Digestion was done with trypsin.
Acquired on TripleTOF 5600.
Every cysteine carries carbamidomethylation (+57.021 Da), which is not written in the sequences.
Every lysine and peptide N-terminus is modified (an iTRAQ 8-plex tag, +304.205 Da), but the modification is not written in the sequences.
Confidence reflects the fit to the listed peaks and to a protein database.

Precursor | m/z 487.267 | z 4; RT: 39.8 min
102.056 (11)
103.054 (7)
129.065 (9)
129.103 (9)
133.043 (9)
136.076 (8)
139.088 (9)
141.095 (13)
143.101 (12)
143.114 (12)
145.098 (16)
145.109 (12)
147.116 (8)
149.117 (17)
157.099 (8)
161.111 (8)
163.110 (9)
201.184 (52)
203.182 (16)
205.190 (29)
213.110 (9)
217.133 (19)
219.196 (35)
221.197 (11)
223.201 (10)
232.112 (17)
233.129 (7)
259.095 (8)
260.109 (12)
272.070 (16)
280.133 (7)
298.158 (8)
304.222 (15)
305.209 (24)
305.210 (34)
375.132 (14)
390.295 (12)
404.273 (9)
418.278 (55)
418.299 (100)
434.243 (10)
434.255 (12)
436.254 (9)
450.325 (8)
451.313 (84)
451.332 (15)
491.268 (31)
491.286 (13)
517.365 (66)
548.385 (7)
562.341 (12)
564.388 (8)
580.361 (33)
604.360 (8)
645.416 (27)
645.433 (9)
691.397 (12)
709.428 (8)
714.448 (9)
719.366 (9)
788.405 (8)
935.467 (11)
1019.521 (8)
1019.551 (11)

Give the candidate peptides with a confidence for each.
LVQCVDAFEEK (near certain, 99%)

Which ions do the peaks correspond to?
451.313 [y1]; 580.361 [y2]; 418.299 [b1]; 517.365 [b2]; 645.416 [b3]; 1019.551 [b6]; 562.341 [y2-H2O]; 691.397 [y3-H2O]; 390.295 [a1]; 375.132 [internal-CVD]; 102.056 [imm. E]; 133.043 [imm. C(cam)]; 305.210 [cleaved tag]

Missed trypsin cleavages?
None were missed.

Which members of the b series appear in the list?
b1, b2, b3 and b6.

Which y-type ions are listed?
y1 and y2.

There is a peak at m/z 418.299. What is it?
At m/z 418.299 the ion is b1, which denotes the first residue (L), charge 1+.